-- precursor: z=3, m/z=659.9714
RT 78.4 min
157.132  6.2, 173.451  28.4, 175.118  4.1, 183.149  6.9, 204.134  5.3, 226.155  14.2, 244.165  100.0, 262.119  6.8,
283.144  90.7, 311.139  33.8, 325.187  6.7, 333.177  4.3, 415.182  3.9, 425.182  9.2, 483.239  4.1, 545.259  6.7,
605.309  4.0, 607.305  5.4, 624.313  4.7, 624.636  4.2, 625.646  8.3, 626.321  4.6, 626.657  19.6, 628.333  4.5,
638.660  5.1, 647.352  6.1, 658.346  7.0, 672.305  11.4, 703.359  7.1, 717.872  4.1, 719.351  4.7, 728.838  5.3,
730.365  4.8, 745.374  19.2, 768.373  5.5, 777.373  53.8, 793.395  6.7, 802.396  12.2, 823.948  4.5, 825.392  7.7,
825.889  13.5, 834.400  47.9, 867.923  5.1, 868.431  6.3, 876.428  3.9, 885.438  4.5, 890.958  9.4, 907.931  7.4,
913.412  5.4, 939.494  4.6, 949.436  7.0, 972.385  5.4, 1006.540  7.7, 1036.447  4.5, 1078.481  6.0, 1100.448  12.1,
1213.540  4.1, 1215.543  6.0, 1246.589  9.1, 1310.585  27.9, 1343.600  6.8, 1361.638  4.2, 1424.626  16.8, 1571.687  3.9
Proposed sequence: YFNPIGAHESGM(ox)IGEDPK (99%)
Elemental formula: C87H128N22O29S
Precursor mass error: -0.7 ppm
Backbone bonds with an ion: 11 of 17
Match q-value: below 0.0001
Organism: [Clostridium] asparagiforme
Neutral mass: 1976.892 Da
Annotation:
y2-H2O 226.155
y2 244.165
int FN 262.119
a2 283.144
b2 311.139
int NPI 325.187
b3 425.182
y5 545.259
int PIGAHE 605.309
y6 658.346
y13++ 672.305
y14++ 728.838
b7-H2O 745.374
y15-H2O++ 768.373
y15++ 777.373
y16-CH4SO++ 802.396
y16-H2O++ 825.392
y16-NH3++ 825.889
y16++ 834.400
y9-CH4SO 885.438
y17++ 907.931
y9 949.436
y10 1078.481
y11 1215.543
y13 1343.600

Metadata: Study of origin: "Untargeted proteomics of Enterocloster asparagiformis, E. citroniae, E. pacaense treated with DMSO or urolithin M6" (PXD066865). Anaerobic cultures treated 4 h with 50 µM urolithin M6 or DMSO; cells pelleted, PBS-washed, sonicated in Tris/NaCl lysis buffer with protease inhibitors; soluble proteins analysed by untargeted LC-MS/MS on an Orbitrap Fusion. Sample details: material: cell lysate; treatment: vehicle (DMSO); time: 4 h. Proteolytic enzyme: trypsin. For these measurements the instrument was Orbitrap Fusion.